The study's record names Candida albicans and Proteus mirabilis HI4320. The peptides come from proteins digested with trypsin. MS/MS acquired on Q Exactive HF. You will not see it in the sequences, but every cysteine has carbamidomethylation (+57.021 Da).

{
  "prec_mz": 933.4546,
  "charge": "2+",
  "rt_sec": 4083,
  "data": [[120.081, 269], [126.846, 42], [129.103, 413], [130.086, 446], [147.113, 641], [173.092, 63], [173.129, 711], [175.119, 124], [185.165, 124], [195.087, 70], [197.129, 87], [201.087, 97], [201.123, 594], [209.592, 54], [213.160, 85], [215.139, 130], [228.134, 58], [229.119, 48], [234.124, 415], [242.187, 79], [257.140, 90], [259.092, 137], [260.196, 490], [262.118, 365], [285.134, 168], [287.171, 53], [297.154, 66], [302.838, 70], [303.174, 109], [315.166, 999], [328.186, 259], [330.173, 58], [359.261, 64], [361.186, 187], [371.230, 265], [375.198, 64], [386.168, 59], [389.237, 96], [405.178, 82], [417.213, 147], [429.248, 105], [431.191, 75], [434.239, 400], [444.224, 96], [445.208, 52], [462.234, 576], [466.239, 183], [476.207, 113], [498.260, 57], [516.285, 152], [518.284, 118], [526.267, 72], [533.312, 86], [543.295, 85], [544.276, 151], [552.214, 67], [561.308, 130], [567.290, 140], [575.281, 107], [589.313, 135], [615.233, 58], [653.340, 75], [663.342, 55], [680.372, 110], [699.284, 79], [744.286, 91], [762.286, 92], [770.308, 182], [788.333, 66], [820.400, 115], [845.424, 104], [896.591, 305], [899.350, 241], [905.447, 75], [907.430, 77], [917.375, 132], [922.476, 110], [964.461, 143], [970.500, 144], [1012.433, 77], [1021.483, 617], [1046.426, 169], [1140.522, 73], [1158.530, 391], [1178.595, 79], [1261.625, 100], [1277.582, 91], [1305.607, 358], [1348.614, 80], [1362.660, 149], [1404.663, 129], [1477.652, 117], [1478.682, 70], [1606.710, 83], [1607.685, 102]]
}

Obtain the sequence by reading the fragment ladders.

The uncharged mass of the precursor at m/z 933.4546 (2+) is 1864.895 Da.

y ions: C-terminus first, starting mass water plus a proton (19.018):
y1 147.113: +128.095 = K
y2 260.196: +113.083 = L/I
y3 389.237: +129.041 = E
y4 518.284: +129.047 = E
y5 589.313: +71.029 = A
y 820.400: +231.087 = perhaps A + C(+57.02) (order unknown)
y 907.430: +87.030 = S
y 964.461: +57.031 = G
y 1021.483: +57.022 = G
y 1158.530: +137.047 = H
y 1305.607: +147.077 = F
y 1404.663: +99.056 = V
Difference between MH+ and the last y ion: 461.24 = a gap (residues unknown)

b ladder as read from the N-terminus, with a proton (1.007) as the base:
b2 201.123: +200.116 = perhaps L/I + S, or T + V (order unknown)
b3 315.166: +114.043 = N
b4 462.234: +147.068 = F
b5 561.308: +99.074 = V
b7 845.424: +284.116 = perhaps F + H (order unknown)
b 1277.582: +432.158 = a gap (residues unknown)
b 1348.614: +71.032 = A
b 1477.652: +129.038 = E
b 1606.710: +129.058 = E
Last b ion to whole peptide (MH+, less water): 241.18 = perhaps K + L/I (order unknown)

Sequence with mass gaps: <gap 200.116>NFVFHGGS<gap 231.087>AEELK. Any L could be I.

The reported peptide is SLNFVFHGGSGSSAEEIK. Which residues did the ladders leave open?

200.116: SL, 200.116 by calculation
231.087: GSS, 231.086 by calculation
Peptide mass: 1864.896 Da (calculated).

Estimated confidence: confident, 99%
Fragment assignments: 147.113 y1+ | 260.196 y2+ | 389.237 y3+ | 518.284 y4+ | 589.313 y5+ | 820.400 y8+ | 907.430 y9+ | 964.461 y10+ | 1021.483 y11+ | 1158.530 y12+ | 1305.607 y13+ | 1404.663 y14+ | 201.123 b2+ | 315.166 b3+ | 462.234 b4+ | 561.308 b5+ | 845.424 b7+ | 1277.582 b13+ | 1348.614 b14+ | 1477.652 b15+ | 1606.710 b16+ | 129.103 y1-H2O+ | 130.086 y1-NH3+ | 242.187 y2-H2O+ | 371.230 y3-H2O+ | 1140.522 y12-H2O+ | 297.154 b3-H2O+ | 444.224 b4-H2O+ | 445.208 b4-NH3+ | 543.295 b5-H2O+ | 544.276 b5-NH3+ | 173.129 a2+ | 287.171 a3+ | 434.239 a4+ | 173.092 int AE-CO | 195.087 int HG | 201.087 int AE | 228.134 int LN | 234.124 int NF-CO | 257.140 int FH-CO | 259.092 int EE | 262.118 int NF | 285.134 int FH | 361.186 int NFV | 120.081 F immonium